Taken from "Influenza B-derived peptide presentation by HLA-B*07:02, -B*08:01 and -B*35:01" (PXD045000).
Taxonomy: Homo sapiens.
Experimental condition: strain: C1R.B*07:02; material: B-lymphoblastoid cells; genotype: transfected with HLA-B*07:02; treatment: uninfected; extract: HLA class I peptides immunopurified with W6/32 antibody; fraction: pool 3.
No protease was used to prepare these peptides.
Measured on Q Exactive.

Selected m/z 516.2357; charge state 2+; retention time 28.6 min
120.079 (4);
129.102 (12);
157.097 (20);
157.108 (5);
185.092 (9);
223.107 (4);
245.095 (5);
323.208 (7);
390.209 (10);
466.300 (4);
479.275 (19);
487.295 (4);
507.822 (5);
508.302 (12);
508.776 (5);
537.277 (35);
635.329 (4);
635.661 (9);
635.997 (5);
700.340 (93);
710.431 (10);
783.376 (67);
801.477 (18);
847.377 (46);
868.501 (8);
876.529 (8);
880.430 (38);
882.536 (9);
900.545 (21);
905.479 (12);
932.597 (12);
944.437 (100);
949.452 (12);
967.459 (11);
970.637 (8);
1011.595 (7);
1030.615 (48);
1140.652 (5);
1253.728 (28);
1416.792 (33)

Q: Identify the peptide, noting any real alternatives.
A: SPM(ox)YFRSGA
Confidence: secure, 99%

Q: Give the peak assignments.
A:
* 120.079 = imm(F)
* 157.097 = a2
* 185.092 = b2
* 245.095 = internal-PM(ox)
* 390.209 = y4
* 537.277 = y5
* 700.340 = y6
* 783.376 = y7-CH4SO
* 847.377 = y7
* 880.430 = y8-CH4SO
* 944.437 = y8

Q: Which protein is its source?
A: Cysteine-rich protein 2-binding protein (KAT14, Q9H8E8), residues 185 to 193.

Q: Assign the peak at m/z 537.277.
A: That's y5 at m/z 537.277, in other words the last 5 residues (FRSGA), charge 1+.